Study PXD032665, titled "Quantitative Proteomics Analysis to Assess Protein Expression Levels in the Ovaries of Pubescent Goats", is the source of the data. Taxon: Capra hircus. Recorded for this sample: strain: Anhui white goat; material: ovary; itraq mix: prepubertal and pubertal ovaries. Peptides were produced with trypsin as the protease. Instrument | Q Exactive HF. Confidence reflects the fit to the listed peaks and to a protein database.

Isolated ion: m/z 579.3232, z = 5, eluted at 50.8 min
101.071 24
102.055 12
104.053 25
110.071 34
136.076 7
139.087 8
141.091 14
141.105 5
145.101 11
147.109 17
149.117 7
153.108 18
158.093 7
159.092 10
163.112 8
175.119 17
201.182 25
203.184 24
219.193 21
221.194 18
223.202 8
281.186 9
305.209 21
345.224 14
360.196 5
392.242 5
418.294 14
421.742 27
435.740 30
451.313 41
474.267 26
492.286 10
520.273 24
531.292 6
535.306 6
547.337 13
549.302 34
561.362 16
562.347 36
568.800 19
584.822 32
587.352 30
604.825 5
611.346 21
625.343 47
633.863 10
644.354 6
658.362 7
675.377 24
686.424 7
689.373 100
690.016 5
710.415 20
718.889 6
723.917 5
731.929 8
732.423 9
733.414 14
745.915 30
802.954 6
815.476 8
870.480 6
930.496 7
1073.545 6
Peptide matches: {"[+304.2054]-IEWHLNAFNTK[+304.2054]DEVIEAVR": "99%"}
Modified residues: an iTRAQ 8-plex tag on the N-terminus and an iTRAQ 8-plex tag on K11
Elemental formula: C117[13C]14H206N34[15N]2O37
Calculated mass: 2891.5755 Da
Mass error: +1.4 ppm
Share of listed intensity explained: 31%
Order taken from the database: T10-K11, A17-V18
Matched peaks:
101.071 24 unknown
102.055 12 Imm-E
104.053 25 unknown
110.071 34 Imm-H
136.076 7 unknown
139.087 8 unknown
141.091 14 unknown
141.105 5 unknown
145.101 11 unknown
147.109 17 unknown
149.117 7 unknown
153.108 18 unknown
158.093 7 y1-17
159.092 10 Imm-W
163.112 8 unknown
175.119 17 y1
201.182 25 unknown
203.184 24 unknown
219.193 21 unknown
221.194 18 unknown
223.202 8 unknown
281.186 9 unknown
305.209 21 unknown
345.224 14 y3
360.196 5 unknown
392.242 5 unknown
418.294 14 b1
421.742 27 unknown
435.740 30 b4^2+
451.313 41 unknown
474.267 26 y4
492.286 10 b5^2+
520.273 24 unknown
531.292 6 unknown
535.306 6 unknown
547.337 13 b2
549.302 34 b6^2+
561.362 16 unknown
562.347 36 unknown
568.800 19 unknown
584.822 32 b7^2+
587.352 30 y5
604.825 5 unknown
611.346 21 unknown
625.343 47 unknown
633.863 10 unknown
644.354 6 unknown
658.362 7 b8^2+
675.377 24 unknown
686.424 7 y6
689.373 100 unknown
690.016 5 unknown
710.415 20 unknown
718.889 6 unknown
723.917 5 y10-17^2+
731.929 8 unknown
732.423 9 y10^2+
733.414 14 b3
745.915 30 unknown
802.954 6 unknown
815.476 8 y7
870.480 6 b4
930.496 7 y8
1073.545 6 unknown